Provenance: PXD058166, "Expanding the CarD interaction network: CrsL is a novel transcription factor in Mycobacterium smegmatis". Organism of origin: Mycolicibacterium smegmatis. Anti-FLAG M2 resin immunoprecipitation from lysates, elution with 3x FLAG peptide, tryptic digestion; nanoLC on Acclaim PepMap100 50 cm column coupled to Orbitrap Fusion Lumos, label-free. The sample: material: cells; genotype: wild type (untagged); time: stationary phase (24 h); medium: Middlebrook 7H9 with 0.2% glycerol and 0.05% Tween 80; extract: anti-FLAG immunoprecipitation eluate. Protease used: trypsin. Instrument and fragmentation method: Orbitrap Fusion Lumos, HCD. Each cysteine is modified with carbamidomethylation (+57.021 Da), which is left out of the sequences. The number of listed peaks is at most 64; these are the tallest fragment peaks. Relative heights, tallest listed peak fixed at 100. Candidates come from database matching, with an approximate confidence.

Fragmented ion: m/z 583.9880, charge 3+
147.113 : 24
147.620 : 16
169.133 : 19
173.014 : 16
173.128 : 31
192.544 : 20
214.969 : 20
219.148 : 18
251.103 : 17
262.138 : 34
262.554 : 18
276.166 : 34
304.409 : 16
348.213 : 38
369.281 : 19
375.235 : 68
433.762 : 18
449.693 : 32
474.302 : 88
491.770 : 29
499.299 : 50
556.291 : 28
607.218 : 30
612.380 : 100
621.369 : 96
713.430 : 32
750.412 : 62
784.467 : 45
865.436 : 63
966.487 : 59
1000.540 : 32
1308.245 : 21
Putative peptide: QRTLITATDEFVVTR, probability 99%
Precursor error: +0.0 ppm
Cleavages seen: 10 of 14
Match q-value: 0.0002
Taxon: Mycolicibacterium smegmatis
Identified fragments: y2 276.166; b6-H2O 2+ 348.213; y3 375.235; y4 474.302; b9-H2O 2+ 491.770; b4 499.299; b10-H2O 2+ 556.291; b5 612.380; y5 621.369; b6 713.430; y6 750.412; b7 784.467; y7 865.436; y8 966.487; b9 1000.540